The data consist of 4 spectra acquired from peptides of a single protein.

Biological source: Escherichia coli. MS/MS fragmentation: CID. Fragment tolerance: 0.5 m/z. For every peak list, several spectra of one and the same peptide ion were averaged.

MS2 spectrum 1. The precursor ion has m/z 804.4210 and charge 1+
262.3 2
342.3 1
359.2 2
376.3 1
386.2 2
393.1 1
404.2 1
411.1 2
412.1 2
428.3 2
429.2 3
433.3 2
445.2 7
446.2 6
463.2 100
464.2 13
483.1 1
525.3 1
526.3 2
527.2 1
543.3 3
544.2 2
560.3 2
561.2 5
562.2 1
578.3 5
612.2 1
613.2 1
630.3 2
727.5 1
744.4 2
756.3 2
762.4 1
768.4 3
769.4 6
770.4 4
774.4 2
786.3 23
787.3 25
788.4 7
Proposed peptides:
#1 IIDSNSR, probability 99%
Labelled peaks: 429.2 -> b4, 463.2 -> y4, 464.2 -> y4 isotope, 543.3 -> b5, 578.3 -> y5, 786.3 -> precursor-H2O, 787.3 -> precursor-NH3

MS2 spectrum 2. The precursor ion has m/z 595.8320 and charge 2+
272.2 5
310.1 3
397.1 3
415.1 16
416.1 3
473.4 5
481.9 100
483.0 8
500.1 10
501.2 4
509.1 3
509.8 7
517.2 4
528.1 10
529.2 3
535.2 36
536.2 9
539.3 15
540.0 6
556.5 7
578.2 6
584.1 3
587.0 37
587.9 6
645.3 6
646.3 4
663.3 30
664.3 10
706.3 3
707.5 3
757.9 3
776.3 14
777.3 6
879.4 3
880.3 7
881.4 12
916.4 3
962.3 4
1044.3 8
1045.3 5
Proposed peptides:
#1 LDWIKPYQK, probability 99%
Labelled peaks: 397.1 -> b3-H2O, 415.1 -> b3, 416.1 -> b3 isotope, 481.9 -> y7 2+, 500.1 -> a4, 517.2 -> y4-H2O, 528.1 -> b4, 529.2 -> b4 isotope, 535.2 -> y4, 536.2 -> y4 isotope, 539.3 -> y8 2+, 587.0 -> precursor-H2O 2+, 645.3 -> y5-H2O, 663.3 -> y5, 664.3 -> y5 isotope, 776.3 -> y6, 777.3 -> y6 isotope, 916.4 -> b7, 1044.3 -> b8, 1045.3 -> b8 isotope

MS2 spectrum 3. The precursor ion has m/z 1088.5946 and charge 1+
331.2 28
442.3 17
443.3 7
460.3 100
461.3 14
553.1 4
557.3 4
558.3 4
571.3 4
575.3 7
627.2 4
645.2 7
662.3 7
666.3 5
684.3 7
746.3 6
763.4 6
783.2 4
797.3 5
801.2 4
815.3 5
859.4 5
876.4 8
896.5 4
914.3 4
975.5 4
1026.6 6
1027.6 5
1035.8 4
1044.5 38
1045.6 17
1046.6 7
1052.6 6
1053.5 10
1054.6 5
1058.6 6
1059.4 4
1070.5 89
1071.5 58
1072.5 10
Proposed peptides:
#1 LVITSDEGVR, probability 99%
Labelled peaks: 331.2 -> y3, 442.3 -> y4-H2O, 443.3 -> y4-H2O isotope, 460.3 -> y4, 461.3 -> y4 isotope, 575.3 -> y5, 662.3 -> y6, 763.4 -> y7, 876.4 -> y8, 896.5 -> b9-H2O, 975.5 -> y9, 1070.5 -> precursor-H2O

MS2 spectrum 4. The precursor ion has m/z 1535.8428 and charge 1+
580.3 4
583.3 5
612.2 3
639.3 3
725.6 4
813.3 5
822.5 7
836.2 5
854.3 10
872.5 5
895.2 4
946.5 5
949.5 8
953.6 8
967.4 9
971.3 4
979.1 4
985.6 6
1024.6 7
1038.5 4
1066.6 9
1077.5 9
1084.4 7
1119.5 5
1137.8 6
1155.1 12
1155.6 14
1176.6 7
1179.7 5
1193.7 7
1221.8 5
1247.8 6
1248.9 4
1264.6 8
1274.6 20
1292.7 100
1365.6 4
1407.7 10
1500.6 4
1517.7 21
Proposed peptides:
#1 LGTAEIESALVAHPK, probability 99%
Labelled peaks: 822.5 -> y8, 854.3 -> b9-H2O, 967.4 -> b10-H2O, 1066.6 -> b11-H2O, 1155.6 -> b12, 1193.7 -> y11, 1274.6 -> b13-H2O, 1292.7 -> b13, 1517.7 -> precursor-H2O

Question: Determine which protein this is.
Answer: Acetyl-coenzyme A synthetase (acs, P27550).

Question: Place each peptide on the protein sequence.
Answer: LDWIKPYQK (46-54), IIDSNSR (175-181), LVITSDEGVR (182-191), LGTAEIESALVAHPK (527-541).

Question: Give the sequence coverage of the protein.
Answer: Covered: 41 of 652 residues = 6%.